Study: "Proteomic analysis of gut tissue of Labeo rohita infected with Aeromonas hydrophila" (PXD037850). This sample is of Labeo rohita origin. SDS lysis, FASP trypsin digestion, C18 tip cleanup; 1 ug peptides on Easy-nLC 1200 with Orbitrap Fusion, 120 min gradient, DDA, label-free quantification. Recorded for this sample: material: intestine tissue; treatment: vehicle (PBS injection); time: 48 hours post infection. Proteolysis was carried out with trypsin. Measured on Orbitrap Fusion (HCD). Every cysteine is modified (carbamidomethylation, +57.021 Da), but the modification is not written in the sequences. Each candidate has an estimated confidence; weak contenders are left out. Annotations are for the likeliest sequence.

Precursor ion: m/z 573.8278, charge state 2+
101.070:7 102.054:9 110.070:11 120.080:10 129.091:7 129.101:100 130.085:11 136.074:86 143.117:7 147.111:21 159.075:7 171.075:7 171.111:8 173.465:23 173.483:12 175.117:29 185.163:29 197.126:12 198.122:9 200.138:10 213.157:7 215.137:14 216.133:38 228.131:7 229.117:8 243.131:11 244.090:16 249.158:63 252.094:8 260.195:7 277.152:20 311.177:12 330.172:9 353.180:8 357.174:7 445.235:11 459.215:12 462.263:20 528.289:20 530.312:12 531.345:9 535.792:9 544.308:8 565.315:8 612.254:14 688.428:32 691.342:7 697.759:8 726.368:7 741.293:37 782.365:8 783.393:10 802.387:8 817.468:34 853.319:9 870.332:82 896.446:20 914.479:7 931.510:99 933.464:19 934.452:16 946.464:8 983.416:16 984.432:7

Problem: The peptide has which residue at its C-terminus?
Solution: Arginine [R].

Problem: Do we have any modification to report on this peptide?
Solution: No modifications to list.

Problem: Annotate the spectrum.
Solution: y1 +R 175.117, y4 +SSI 462.263, y6 +IL 688.428, y7 +E 817.468, y8 +N 931.510, y9(2+) +K 530.312, b2 +SK 216.133, b3 +N 330.172, b4 +E 459.215, y4-NH3 445.235, y8-NH3 914.479, b2-H2O 198.122, precursor-NH3(2+) 565.315, internal NEI 357.174, immonium E 102.054

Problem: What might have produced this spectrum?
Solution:
  SKNEILSSIR | high

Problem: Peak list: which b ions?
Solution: b2, b3 and b4.

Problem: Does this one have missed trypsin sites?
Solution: 1, namely after K2.